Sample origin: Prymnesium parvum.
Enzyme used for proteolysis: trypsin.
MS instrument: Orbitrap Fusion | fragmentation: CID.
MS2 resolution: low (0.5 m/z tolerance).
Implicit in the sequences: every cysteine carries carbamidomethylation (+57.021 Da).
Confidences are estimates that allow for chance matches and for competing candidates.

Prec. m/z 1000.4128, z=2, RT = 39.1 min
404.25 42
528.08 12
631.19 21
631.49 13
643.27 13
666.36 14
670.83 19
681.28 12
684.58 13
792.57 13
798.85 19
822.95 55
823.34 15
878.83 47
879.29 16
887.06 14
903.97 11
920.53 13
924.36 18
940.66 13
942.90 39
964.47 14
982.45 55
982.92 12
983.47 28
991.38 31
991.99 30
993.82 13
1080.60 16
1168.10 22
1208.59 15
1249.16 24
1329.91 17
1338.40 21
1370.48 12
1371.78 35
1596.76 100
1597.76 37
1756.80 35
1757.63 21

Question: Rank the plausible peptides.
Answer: {"DKCPQYQSCSDCLNPK": "almost certain"}

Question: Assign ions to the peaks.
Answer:
y5+: 631.49
y9+: 1080.60
y10+: 1208.59
y11+: 1371.78
y13+: 1596.76
y13++: 798.85
y14+: 1756.80
y15++: 942.90
b3+: 404.25
b6+: 792.57
b7+: 920.53
y14++ or b14++: 878.83
parent-H2O++: 991.38
y13+ isotope: 1597.76
y14+ isotope: 1757.63

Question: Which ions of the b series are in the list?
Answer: b3, b6 and b7.

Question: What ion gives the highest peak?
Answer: At m/z 1596.76 the ion is y13+, which denotes the last 13 residues (PQYQSCSDCLNPK), charge 1+.

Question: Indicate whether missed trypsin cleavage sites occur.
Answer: The sequence shows 1: after K2.